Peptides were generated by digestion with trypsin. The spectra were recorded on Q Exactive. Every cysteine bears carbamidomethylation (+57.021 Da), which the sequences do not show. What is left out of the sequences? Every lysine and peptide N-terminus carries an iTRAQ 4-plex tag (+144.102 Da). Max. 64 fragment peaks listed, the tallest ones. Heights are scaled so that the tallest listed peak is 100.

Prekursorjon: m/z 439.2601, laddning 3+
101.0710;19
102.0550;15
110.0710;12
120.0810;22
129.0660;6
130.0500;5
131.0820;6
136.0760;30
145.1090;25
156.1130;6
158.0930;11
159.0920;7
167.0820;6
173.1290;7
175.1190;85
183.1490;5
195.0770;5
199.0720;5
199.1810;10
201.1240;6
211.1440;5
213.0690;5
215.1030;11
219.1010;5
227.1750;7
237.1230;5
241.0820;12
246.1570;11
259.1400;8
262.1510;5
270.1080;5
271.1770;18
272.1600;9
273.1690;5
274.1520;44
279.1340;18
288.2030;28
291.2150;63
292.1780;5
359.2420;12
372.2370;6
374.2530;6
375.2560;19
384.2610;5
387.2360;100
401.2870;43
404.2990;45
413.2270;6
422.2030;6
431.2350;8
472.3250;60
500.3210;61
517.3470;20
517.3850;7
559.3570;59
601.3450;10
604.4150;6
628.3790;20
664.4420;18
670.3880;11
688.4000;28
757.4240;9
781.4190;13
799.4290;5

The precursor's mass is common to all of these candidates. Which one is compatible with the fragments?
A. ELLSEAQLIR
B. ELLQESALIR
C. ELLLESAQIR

It is B, ELLQESALIR. Matched b and y ions: 6 for A, 11 for B and 5 for C.

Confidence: confident, 99%
Matched peaks:
- 175.1190: y1
- 288.2030: y2
- 401.2870: y3
- 472.3250: y4
- 559.3570: y5
- 688.4000: y6
- 274.1520: b1
- 387.2360: b2
- 500.3210: b3
- 628.3790: b4
- 757.4240: b5
- 158.0930: y1-NH3
- 271.1770: y2-NH3
- 384.2610: y3-NH3
- 670.3880: y6-H2O
- 799.4290: y7-NH3
- 246.1570: a1
- 359.2420: a2
- 199.1810: int(LL-CO)
- 227.1750: int(LL)
- 272.1600: int(SAL)
- 101.0710: imm(Q)
- 102.0550: imm(E)
- 145.1090: cleaved tag